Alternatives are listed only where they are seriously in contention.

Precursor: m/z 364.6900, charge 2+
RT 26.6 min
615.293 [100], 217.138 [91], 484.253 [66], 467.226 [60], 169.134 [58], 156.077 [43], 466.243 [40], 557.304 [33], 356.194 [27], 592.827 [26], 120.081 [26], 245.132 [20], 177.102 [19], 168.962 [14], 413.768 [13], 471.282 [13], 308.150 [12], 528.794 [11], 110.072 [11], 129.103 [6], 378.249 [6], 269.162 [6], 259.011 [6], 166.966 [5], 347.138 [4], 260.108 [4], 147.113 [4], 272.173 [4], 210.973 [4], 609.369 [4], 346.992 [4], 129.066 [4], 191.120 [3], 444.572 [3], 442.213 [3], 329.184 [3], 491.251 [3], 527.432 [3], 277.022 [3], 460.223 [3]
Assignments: 110.072 [H immonium], 156.077 [y1], 217.138 [a2], 245.132 [b2], 260.108 [internal MQ], 269.162 [y2], 308.150 [y5++], 329.184 [internal QSL], 347.138 [internal MQS], 356.194 [y3], 442.213 [b4-H2O], 460.223 [b4], 466.243 [y4-H2O], 467.226 [y4-NH3], 484.253 [y4], 615.293 [y5]
Proposed peptide: IMQSLH, probability 90%
PTMs: none
Elemental formula: C31H53N9O9S
Precursor mass error: -4.5 ppm
Explained intensity: 64%
From protein: Rho GTPase-activating protein 12 (ARHGAP12, Q8IWW6)
Protein's organism: Homo sapiens

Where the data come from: The biological source of the sample is Homo sapiens. The fragmentation method was HCD.